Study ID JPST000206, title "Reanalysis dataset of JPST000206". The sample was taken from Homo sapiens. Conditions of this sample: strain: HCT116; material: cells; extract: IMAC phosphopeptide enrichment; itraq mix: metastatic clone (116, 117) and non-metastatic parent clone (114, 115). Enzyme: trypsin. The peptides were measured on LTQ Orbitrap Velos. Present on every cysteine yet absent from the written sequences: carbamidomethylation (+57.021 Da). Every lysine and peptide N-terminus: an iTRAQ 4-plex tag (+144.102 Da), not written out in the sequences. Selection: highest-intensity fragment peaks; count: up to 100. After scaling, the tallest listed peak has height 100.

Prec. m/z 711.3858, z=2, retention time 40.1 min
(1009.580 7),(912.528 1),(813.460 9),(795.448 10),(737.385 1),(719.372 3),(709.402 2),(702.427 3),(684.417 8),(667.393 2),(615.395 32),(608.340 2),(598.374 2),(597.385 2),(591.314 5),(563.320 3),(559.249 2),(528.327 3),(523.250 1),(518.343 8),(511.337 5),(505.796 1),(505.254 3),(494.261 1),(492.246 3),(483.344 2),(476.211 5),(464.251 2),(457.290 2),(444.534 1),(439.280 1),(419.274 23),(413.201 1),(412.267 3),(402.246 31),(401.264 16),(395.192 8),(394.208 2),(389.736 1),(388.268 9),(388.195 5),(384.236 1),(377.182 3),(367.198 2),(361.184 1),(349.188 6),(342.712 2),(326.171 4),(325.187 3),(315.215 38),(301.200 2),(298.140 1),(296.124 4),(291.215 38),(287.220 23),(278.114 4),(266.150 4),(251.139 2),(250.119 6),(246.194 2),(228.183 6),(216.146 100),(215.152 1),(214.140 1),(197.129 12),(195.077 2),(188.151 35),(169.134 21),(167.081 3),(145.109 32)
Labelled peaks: 145.109 (whole tag), 169.134 (internal VP-CO), 188.151 (a(1)), 197.129 (internal VP), 216.146 (b(1)), 287.220 (a(2)), 291.215 (y(1)), 315.215 (b(2)), 325.187 (internal PVQ), 326.171 (internal PVE), 342.712 (y(5)-H3PO4++), 401.264 (y(2)-H2O), 402.246 (y(2)-NH3), 412.267 (b(3)), 419.274 (y(2)), 483.344 (a(4)), 511.337 (b(4)), 518.343 (y(3)), 597.385 (y(4)-H2O), 598.374 (y(4)-NH3), 615.395 (y(4)), 684.417 (y(5)-H3PO4), 709.402 (b(6)-H3PO4), 813.460 (y(6)-H3PO4), 912.528 (y(7)-H3PO4), 1009.580 (y(8)-H3PO4)
Suggested sequence: AVPVES[Phospho]PVQK
Confidence in the match: firm, 99%
Elemental formula: C55[13C]6H105N14[15N]2O20P | Cleavages seen: 8 of 9 | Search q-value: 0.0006 | Species: Homo sapiens | Order taken from the database: E5-S6